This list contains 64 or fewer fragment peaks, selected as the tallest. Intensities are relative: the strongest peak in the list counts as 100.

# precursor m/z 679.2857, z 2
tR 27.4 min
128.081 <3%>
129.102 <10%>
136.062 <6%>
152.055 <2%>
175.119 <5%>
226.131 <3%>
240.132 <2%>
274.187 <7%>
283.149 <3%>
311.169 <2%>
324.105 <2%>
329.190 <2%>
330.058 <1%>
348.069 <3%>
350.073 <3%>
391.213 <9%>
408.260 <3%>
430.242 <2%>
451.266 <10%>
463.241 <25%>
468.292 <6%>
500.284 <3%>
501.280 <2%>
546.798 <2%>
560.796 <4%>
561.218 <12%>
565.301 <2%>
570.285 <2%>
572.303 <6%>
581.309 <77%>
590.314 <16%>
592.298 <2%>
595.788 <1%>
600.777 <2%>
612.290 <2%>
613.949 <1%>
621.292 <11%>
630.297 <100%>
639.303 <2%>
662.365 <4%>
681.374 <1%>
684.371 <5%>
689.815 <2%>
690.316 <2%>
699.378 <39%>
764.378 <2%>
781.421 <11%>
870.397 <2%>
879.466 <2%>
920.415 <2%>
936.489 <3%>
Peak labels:
y1: 175.119
y3: 329.190
y4: 430.242
y5: 501.280
y7: 699.378
y11^2+: 595.788
b2: 324.105
y7-H2O: 681.374
y9-H3PO4: 879.466
y10-H3PO4: 936.489
y11-H3PO4^2+: 546.798
b2-H3PO4: 226.131
b3-H3PO4: 283.149
b5-H3PO4: 561.218
precursor-H3PO4^2+: 630.297
Likeliest peptide: S(+79.97)RGPT(+79.97)PTATGPR (prob. 99%)
Molecular formula: C49H86N18O23P2
Bond coverage: 7 of 11
Protein's organism: Mus musculus
Observed mass: 1356.557 Da
Residues the ladder does not order: G3-T5, P6-T7, G10-P11

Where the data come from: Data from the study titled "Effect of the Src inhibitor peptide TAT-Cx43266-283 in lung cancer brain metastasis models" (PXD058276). Material from Mus musculus was analysed. Conditions of this sample: extract: phosphopeptides (titanium dioxide enrichment). Cleavage enzyme: trypsin. Measurements were performed with Q Exactive as the instrument.